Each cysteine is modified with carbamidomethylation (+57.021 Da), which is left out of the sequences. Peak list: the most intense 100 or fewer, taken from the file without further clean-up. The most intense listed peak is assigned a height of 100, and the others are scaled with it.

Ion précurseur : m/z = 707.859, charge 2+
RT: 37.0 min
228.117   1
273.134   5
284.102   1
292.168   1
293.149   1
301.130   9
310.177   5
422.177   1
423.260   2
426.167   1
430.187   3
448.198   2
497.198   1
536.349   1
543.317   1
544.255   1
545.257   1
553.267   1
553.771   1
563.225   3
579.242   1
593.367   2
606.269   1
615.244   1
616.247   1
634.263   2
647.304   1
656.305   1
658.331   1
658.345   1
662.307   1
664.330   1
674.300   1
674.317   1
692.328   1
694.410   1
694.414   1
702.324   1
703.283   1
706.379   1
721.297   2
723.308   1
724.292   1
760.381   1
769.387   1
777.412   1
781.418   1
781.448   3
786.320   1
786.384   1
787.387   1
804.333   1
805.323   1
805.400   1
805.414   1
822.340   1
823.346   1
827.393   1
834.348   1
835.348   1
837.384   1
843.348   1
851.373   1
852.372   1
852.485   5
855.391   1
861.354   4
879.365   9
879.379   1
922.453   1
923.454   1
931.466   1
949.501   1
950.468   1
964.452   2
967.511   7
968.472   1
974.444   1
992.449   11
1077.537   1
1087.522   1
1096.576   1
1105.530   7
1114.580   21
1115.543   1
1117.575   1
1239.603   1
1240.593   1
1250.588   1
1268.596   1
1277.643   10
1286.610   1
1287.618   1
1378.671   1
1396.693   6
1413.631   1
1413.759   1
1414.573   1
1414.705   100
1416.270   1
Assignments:
* 310.18 = y2 +YK
* 423.26 = y3 +L
* 536.35 = y4 +L
* 593.37 = y5 +G
* 694.41 = y6 +T
* 781.45 = y7 +S
* 852.49 = y8 +A
* 967.51 = y9 +D
* 1114.58 = y10 +F
* 1277.64 = y11 +Y
* 301.13 = b2 +HY
* 448.20 = b3 +F
* 563.23 = b4 +D
* 634.26 = b5 +A
* 721.30 = b6 +S
* 822.34 = b7 +T
* 879.37 = b8 +G
* 992.45 = b9 +L
* 1105.53 = b10 +L
* 553.27 = b10(2+)
* 1268.60 = b11 +Y
* 292.17 = y2-H2O
* 293.15 = y2-NH3
* 949.50 = y9-H2O
* 1096.58 = y10-H2O
* 430.19 = b3-H2O
* 703.28 = b6-H2O
* 804.33 = b7-H2O
* 861.35 = b8-H2O
* 974.44 = b9-H2O
* 1087.52 = b10-H2O
* 1250.59 = b11-H2O
* 273.13 = a2
* 606.27 = a5
* 851.37 = a8
* 964.45 = a9
* 1077.54 = a10
* 1414.71 = precursor
* 426.17 = int(YFD)
* 553.77 = b10(2+)+i
* 823.35 = b7+i
* 852.37 = a8+i
Sequence: HYFDASTGLLYK
Reliability: 0.99
Close rivals: none
PTMs: none | Share of listed intensity explained: 87% | Backbone bonds with an ion: 11 of 11 | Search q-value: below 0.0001 | Measured neutral mass: 1413.703 Da

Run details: Biological source: Chryseobacterium nematophagum. Sample conditions: material: culture supernatant (secreted proteins); time: overnight culture; extract: TCA precipitation. Digestion: trypsin. Measured on timsTOF HT.